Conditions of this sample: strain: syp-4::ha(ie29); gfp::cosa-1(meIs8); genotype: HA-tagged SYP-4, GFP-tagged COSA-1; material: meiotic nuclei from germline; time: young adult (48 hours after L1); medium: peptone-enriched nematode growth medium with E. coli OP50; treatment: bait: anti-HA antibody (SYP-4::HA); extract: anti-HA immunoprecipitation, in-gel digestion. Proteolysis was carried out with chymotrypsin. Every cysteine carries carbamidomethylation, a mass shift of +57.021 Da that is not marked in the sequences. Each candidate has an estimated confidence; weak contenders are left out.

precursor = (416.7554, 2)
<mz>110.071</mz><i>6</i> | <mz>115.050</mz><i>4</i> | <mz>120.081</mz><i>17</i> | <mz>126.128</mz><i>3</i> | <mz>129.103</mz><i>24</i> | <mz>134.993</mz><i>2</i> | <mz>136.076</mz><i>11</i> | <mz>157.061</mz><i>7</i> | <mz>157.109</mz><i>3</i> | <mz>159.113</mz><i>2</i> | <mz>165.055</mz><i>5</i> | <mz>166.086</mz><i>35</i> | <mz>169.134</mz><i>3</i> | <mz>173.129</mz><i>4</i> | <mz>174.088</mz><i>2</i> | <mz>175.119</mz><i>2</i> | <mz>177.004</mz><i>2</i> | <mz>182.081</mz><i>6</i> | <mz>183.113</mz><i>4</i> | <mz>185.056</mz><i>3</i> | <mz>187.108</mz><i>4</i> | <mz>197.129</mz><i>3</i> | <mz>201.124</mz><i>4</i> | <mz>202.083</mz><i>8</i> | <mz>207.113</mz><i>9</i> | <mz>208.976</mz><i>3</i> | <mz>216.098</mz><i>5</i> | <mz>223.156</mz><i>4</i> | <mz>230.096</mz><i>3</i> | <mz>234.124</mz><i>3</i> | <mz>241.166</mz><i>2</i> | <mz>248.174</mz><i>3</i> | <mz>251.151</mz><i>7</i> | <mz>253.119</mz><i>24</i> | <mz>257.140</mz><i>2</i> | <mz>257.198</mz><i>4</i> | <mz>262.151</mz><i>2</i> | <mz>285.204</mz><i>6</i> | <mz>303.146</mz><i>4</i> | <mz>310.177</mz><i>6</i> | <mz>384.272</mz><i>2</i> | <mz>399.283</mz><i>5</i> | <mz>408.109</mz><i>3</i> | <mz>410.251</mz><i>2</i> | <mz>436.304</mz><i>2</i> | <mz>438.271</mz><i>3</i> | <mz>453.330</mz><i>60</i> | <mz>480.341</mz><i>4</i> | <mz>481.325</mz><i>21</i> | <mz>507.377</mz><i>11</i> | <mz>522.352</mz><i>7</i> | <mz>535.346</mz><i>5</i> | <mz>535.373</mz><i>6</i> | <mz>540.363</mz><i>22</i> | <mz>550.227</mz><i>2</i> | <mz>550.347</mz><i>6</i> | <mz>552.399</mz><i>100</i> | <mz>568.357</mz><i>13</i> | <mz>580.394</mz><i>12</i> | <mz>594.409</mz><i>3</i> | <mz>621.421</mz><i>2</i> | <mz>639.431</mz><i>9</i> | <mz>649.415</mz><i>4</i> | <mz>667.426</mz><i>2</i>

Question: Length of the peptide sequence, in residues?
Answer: Residue count: 7.

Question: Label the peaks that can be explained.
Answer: y1+ 166.086 | y2+ 253.119 | b2+ 285.204 | b4+ 481.325 | b4++ 241.166 | b5+ 580.394 | b6+ 667.426 | b6-H2O+ 649.415 | a4+ 453.330 | a5+ 552.399 | a6+ 639.431 | Imm-F 120.081

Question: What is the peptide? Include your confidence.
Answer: RKPVVSF
Confidence: 0.95

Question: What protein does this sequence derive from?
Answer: Succinate--CoA ligase [ADP/GDP-forming] subunit alpha, mitochondrial (sucl-1, P53596), residues 257 to 263.

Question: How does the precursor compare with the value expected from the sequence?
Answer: The calculated m/z comes out at 416.7556, for an error of -0.5 ppm.